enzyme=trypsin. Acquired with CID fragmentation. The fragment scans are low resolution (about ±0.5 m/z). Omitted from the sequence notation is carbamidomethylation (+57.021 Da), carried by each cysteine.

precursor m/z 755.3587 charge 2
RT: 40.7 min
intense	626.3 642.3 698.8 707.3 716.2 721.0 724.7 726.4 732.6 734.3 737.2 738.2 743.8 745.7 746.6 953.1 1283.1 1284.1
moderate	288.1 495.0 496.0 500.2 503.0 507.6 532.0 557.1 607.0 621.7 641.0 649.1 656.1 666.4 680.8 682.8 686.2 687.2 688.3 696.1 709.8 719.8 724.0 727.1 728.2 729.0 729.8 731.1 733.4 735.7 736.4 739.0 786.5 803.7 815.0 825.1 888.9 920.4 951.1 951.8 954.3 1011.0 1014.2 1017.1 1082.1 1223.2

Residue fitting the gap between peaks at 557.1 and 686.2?
Here the gap is 129.1, a match for glutamate (E) with its residue mass of 129.0.

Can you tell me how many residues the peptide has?
The peptide is 12 residues long.

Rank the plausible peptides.
LISNEEEYEDIR (99%)

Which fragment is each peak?
y2 +IR (288.1), y4 +ED (532.0), y7 +EEY (953.1), y10++ +SNE (642.3), y11++ +I (698.8), b5 (557.1), b6 +E (686.2), parent-H2O++ (746.6), y7 13C (954.3)

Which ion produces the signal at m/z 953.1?
The signal at m/z 953.1 is annotated y7: the last 7 residues (EEYEDIR), charge 1+.